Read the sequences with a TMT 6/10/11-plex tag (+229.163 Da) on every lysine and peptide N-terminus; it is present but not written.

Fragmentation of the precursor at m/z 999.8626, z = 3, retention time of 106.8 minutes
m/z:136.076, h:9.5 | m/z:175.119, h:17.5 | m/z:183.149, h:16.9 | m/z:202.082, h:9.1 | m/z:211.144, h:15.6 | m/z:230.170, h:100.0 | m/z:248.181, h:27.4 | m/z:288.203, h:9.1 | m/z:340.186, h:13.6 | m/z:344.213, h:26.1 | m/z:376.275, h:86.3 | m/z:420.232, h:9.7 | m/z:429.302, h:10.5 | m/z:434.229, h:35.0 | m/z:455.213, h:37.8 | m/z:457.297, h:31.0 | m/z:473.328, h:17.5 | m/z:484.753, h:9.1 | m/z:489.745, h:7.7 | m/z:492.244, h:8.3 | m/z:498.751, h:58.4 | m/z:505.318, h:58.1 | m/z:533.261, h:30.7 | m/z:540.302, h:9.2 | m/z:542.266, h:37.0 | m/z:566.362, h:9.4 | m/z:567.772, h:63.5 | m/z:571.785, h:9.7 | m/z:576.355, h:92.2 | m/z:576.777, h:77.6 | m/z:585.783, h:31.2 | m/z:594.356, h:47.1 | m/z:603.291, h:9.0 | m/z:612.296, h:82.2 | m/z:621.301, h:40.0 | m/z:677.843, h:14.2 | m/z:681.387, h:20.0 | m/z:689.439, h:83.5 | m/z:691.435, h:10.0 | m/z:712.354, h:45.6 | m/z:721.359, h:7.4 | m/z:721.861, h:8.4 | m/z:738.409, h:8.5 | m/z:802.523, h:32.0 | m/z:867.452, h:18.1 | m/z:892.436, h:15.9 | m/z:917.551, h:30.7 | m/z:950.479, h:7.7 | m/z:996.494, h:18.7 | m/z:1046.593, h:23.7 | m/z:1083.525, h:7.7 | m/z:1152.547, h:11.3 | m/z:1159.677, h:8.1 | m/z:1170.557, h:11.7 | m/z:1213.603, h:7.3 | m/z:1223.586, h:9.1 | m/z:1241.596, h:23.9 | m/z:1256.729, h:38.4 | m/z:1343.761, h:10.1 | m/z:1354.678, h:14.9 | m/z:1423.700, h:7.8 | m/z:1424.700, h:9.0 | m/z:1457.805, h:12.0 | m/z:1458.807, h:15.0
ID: NIHSGEESSAISVNSPLEDILAEK (confidence 99%)
Modifications: only the fixed ones
Formula: C123[13C]8H215N31[15N]2O46
Share of listed intensity explained: 86%
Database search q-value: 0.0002
From protein: Inositol 1,4,5-trisphosphate receptor (Itpr, P29993)
Measured neutral mass: 2996.566 Da
Order not shown by the fragments: none
Ion assignments: [(183.149, "int(PL-CO)"), (202.082, "int(NS)"), (211.144, "int(PL)"), (230.170, "tag ion"), (340.186, "int(PLE)"), (344.213, "b1"), (376.275, "y1"), (429.302, "a2"), (434.229, "b6²⁺"), (455.213, "int(PLED)"), (457.297, "b2"), (489.745, "b7-H2O²⁺"), (498.751, "b7²⁺"), (505.318, "y2"), (533.261, "b8-H2O²⁺"), (542.266, "b8²⁺"), (566.362, "a3"), (576.355, "y3"), (576.777, "b9-H2O²⁺"), (585.783, "b9²⁺"), (594.356, "b3"), (612.296, "b10-H2O²⁺"), (621.301, "b10²⁺"), (677.843, "b11²⁺"), (681.387, "b4"), (689.439, "y4"), (712.354, "b12-H2O²⁺"), (721.359, "b12²⁺"), (721.861, "b12²⁺ isotope"), (738.409, "b5"), (802.523, "y5"), (867.452, "b6"), (917.551, "y6"), (996.494, "b7"), (1046.593, "y7"), (1083.525, "b8"), (1152.547, "b9-H2O"), (1159.677, "y8"), (1170.557, "b9"), (1213.603, "a10"), (1223.586, "b10-H2O"), (1241.596, "b10"), (1256.729, "y9"), (1343.761, "y10"), (1354.678, "b11"), (1423.700, "b12-H2O"), (1424.700, "b12-H2O isotope"), (1457.805, "y11"), (1458.807, "y11 isotope")]

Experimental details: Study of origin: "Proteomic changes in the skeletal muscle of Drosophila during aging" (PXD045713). The sample is from Drosophila melanogaster. The sample: run type: fraction series; strain: w1118; material: thorax (skeletal muscle), male; mixed conditions: age 1 week and 8 weeks; fraction: 13. Proteolysis: trypsin. Peptides were fragmented with HCD and the spectra were recorded on Orbitrap Fusion.